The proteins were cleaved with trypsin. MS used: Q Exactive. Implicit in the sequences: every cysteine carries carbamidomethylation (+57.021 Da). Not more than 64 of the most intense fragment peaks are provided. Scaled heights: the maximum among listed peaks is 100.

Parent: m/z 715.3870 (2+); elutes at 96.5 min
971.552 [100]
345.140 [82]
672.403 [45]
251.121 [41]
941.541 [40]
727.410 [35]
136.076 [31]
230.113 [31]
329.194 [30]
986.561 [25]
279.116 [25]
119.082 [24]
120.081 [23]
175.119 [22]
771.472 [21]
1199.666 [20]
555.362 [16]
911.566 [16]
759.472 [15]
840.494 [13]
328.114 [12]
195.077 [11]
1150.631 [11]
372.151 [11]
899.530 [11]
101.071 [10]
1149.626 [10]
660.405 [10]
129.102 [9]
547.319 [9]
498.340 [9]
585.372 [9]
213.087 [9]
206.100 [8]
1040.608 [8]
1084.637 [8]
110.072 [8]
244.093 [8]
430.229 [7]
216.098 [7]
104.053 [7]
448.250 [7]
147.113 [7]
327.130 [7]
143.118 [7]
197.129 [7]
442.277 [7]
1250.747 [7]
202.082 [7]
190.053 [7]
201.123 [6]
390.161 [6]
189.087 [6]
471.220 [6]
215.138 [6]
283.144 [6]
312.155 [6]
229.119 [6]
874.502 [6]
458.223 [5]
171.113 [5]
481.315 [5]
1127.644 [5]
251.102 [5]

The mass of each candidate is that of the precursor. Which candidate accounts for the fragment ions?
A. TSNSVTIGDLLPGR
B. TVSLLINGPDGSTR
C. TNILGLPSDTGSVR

TSNSVTIGDLLPGR, candidate A.

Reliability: 99%
Fragment matches:
175.119	y1
329.194	y3
442.277	y4
555.362	y5
727.410	y7
840.494	y8
941.541	y9
1040.608	y10
1127.644	y11
189.087	b2
390.161	b4
372.151	b4-H2O
471.220	b5-H2O